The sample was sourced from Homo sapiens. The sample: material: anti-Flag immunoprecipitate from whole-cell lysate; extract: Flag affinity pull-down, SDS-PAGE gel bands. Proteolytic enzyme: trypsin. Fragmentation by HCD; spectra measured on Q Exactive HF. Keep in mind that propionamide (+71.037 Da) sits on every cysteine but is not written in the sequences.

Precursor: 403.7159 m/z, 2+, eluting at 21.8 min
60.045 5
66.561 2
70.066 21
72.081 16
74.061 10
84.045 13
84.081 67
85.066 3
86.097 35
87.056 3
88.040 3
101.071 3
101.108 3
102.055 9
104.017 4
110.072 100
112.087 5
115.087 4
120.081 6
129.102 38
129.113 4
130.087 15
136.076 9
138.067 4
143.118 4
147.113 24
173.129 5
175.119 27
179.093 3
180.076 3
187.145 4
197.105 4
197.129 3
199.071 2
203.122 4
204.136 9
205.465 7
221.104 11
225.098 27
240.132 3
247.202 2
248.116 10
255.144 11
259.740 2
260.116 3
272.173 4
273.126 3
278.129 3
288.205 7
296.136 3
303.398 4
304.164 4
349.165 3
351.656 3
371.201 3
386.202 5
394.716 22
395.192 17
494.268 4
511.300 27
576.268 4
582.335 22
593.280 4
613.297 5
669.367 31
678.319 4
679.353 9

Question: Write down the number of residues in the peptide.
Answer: The peptide has 8 residues.

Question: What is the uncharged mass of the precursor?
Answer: It is 805.417 Da, since (m/z − 1.00728) × 2 gives that value.

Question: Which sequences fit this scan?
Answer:
1. HSAPAAPR, 99%

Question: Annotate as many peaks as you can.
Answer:
| m/z | ion |
|---|---|
| 175.119 | y1 |
| 272.173 | y2 |
| 511.300 | y5 |
| 582.335 | y6 |
| 669.367 | y7 |
| 225.098 | b2 |
| 296.136 | b3 |
| 255.144 | y2-NH3 |
| 494.268 | y5-NH3 |
| 197.105 | a2 |
| 394.716 | precursor-H2O++ |
| 240.132 | APA internal |
| 60.045 | imm. S |
| 70.066 | imm. P |
| 110.072 | imm. H |
| 112.087 | imm. R-NH3 |
| 129.113 | imm. R |

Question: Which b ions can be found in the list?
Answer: b2 and b3.

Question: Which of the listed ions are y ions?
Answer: y1, y2, y5, y6 and y7.

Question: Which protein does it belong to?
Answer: Protein FAM193A (FAM193A, P78312), residues 657 to 664.